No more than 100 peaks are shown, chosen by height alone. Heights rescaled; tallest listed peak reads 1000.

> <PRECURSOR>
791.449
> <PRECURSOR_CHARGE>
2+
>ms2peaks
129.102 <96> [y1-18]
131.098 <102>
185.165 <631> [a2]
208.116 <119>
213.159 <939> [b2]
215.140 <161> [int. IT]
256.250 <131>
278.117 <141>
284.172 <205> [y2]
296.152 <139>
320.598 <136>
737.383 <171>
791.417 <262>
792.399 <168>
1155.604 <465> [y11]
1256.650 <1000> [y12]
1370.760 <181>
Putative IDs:
1) IVITDDGSTIVALHK, 90%
Formula: C70H120N18O23
Bond coverage: 4 of 14
Organism: Spodoptera frugiperda
Observed mass: 1580.883 Da

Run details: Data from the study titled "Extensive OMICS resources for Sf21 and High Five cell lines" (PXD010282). Organisms in this study: Spodoptera frugiperda and Trichoplusia ni. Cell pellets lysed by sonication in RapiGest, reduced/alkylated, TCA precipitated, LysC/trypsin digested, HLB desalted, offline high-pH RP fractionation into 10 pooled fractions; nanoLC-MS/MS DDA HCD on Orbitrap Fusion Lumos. Sample conditions: strain: High Five; material: cells; extract: tryptic peptides, high pH reversed-phase prefractionated; method: MaxQuant Andromeda peak list, HCD FTMS. Enzyme: trypsin. Charge deconvolution was applied to those fragments whose charge was readable.